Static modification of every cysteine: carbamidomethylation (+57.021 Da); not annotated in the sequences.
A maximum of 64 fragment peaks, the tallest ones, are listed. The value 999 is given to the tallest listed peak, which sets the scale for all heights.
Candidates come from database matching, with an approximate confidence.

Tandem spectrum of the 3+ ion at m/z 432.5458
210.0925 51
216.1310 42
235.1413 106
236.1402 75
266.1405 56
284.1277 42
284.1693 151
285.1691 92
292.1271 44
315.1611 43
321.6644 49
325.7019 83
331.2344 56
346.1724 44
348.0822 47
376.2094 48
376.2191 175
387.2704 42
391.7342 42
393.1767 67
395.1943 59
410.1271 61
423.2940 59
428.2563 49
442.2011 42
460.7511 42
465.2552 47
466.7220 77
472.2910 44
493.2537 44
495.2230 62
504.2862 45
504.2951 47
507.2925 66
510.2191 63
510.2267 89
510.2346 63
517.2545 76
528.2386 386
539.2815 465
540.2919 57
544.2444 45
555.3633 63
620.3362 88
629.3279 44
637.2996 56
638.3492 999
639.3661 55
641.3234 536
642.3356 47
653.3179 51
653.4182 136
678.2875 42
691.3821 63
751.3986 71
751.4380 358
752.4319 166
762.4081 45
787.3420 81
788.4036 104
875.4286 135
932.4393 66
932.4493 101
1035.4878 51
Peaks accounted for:
284.1693 → y2
528.2386 → y4
641.3234 → y5
788.4036 → y6
875.4286 → y7
932.4493 → y8
466.7220 → y8(2+)
517.2545 → y9(2+)
510.2346 → y4-H2O
346.1724 → b3-H2O
637.2996 → b6-H2O
235.1413 → a2
292.1271 → internal GSF
393.1767 → internal TGSF
495.2230 → internal IEDH
Plausible peptides:
- YVTGSFIEDHK, almost certain
Calculated monoisotopic mass: 1294.6194 Da
Matched intensity: 30%
Bonds covered: 7 of 10
Order not shown by the fragments: Y1-V2, E8-D9, H10-K11

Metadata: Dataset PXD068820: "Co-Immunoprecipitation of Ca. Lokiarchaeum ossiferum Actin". The sample derives from Candidatus Lokiarchaeum ossiferum. Experimental condition: material: formaldehyde-crosslinked cell lysate; treatment: IgG beads (control); extract: immunoprecipitation, on-bead digest. Digestion protease: trypsin. The instrument in this experiment was timsTOF HT.